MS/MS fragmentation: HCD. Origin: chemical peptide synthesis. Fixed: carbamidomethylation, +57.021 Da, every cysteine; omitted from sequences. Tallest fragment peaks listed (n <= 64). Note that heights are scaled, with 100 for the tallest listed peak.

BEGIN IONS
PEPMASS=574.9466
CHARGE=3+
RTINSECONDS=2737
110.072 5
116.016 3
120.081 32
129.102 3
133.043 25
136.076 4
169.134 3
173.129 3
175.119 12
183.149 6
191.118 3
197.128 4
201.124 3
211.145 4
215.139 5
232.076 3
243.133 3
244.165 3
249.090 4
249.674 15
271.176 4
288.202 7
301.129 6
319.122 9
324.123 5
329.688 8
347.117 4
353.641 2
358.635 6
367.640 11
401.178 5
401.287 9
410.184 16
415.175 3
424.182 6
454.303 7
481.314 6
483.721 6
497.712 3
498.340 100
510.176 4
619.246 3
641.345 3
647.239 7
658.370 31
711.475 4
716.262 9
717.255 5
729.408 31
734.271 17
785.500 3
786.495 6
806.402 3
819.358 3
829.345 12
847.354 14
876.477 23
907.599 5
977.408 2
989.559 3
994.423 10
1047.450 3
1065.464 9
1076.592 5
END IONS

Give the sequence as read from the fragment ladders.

Since the precursor at m/z 574.9466 has charge 3+, its neutral mass is 1721.818 Da.

y series, C-terminal residue first, counted from water plus a proton (19.018):
y1 175.119: +156.101 = R
y2 288.202: +113.083 = L/I
y3 401.287: +113.085 = L/I
y4 498.340: +97.053 = P
y5 658.370: +160.030 = C(+57.02)
y6 729.408: +71.038 = A
y7 876.477: +147.069 = F
y8 989.559: +113.082 = L/I
y9 1076.592: +87.033 = S
Step from the last y ion to MH+: 646.23 = a stretch that the mass alone does not identify

b ladder, read from the N-terminal end, beginning with a proton (1.007):
b2 347.117: +346.110 = a gap that could be C(+57.02) + W
b3 510.176: +163.059 = Y
b4 647.239: +137.063 = H
b5 734.271: +87.032 = S
b6 847.354: +113.083 = L/I
b7 994.423: +147.069 = F
b8 1065.464: +71.041 = A

Reading, N- to C-terminus: [346.110]YHSLFACPLLR (unresolved stretches are given as masses). Mass does not tell L from I, so L stands for either.

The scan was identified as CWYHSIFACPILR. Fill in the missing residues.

346.110 Da is C[+57.0215]W, whose residues add up to 346.110.
Its calculated mass is 1721.817 Da, and the precursor gives 1721.818.

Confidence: firm
Interpreted peaks:
ion	m/z
y_1	175.119
y_2	288.202
y_3	401.287
y_4	498.340
y_4²⁺	249.674
y_5	658.370
y_5²⁺	329.688
y_6	729.408
y_7	876.477
y_8	989.559
y_9	1076.592
b_2	347.117
b_3	510.176
b_4	647.239
b_4²⁺	324.123
b_5	734.271
b_5²⁺	367.640
b_6	847.354
b_6²⁺	424.182
b_7	994.423
b_7²⁺	497.712
b_8	1065.464
y_2-NH3	271.176
y_4-NH3	481.314
y_5-NH3	641.345
b_5-H2O	716.262
b_5-H2O²⁺	358.635
b_6-H2O	829.345
b_6-H2O²⁺	415.175
b_8-H2O	1047.450
a_1	133.043
a_2	319.122
a_4	619.246
a_6	819.358
int SI-CO	173.129
int PI-CO	183.149
int SI	201.124
int PI	211.145
int AC	232.076
int YH	301.129
imm. H	110.072
imm. F	120.081
imm. Y	136.076